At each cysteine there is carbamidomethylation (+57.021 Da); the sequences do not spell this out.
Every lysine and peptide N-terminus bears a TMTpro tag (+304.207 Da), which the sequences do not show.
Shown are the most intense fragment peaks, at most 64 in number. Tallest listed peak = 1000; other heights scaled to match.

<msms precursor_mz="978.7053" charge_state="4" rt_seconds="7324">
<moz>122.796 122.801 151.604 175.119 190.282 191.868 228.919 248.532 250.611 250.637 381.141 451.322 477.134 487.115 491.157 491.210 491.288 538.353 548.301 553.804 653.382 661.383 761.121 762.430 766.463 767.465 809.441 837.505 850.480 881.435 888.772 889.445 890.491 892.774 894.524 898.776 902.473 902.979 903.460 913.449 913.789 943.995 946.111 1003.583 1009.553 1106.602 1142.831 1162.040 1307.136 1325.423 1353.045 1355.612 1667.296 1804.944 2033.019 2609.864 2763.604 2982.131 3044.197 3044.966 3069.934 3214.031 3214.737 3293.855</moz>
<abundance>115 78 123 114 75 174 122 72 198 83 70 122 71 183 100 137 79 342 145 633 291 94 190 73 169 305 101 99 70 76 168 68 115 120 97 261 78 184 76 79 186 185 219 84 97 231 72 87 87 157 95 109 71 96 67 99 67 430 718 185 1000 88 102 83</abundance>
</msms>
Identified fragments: y1 (451.322); y2 (538.353); b2 (548.301); y3 (653.382); b3 (661.383); b4 (762.430); y4 (766.463); b11^2 (809.441); y5 (837.505); b5 (890.491); y6 (894.524); b13^2 (902.473); b14-98^2 (943.995); b6 (1003.583); b18-98^2 (1162.040)
Candidate sequences:
- QDITQLEESIRADT[Phospho]PS[Phospho]GDEQEPNGALDSK (confidence 98%)
Mods: phosphorylation on T14 and phosphorylation on S16 | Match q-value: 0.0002 | Source protein: SRSF protein kinase 1 (Srpk1, O70551) | Protein's organism: Mus musculus | Observed mass: 3910.792 Da | Residues the ladder does not order: Q1-D2, E7-R11, A12-D13, T14-N23

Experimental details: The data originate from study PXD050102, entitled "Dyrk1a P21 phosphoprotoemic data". The sample was obtained from Mus musculus. Sample conditions: material: whole brain; time: postnatal day 21; extract: phosphopeptide immunoaffinity enrichment. Protein cleavage by trypsin. The instrument in this experiment was Orbitrap Fusion; ions were fragmented by HCD.